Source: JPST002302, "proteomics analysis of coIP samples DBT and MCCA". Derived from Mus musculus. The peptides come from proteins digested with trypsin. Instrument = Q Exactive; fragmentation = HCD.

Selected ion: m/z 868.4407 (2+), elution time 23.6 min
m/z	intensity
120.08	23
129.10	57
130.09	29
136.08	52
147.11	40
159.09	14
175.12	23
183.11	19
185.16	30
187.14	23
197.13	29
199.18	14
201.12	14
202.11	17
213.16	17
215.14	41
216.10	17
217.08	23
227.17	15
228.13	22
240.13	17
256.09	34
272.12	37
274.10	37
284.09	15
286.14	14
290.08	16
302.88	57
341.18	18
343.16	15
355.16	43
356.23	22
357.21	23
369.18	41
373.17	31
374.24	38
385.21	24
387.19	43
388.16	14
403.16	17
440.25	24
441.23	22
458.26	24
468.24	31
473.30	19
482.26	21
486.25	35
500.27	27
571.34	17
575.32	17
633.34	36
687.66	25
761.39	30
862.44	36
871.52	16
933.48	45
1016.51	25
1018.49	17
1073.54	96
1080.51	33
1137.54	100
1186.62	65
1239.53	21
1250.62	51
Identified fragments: a2 = 129.10, y1-NH3 = 130.09, y1 = 147.11, internal GDT-H2O = 256.09, b3 = 272.12, internal GDT = 274.10, b4-H2O = 355.16, y3-H2O = 356.23, y3-NH3 = 357.21, b4 = 373.17, y3 = 374.24, internal GDTL = 387.19, internal QC[Carbamidomethyl]V = 388.16, a5 = 458.26, b5-H2O = 468.24, y4 = 473.30, b5 = 486.25, y5 = 633.34, y6 = 761.39, y7 = 862.44, y8 = 933.48, y9-CH4SO = 1016.51, y10-CH4SO = 1073.54, y9 = 1080.51, y10 = 1137.54, y11-CH4SO = 1186.62, y11 = 1250.62
Ranked matches:
- VGDTLLGM[Oxidation]ATQC[Carbamidomethyl]VQVK [secure, 99%]
Mods: oxidation on M8 and carbamidomethylation on C12
Chemical formula: C72H126N20O25S2
Share of listed intensity explained: 56%
Backbone bonds with an ion: 12 of 15
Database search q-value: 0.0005
Observed mass: 1734.867 Da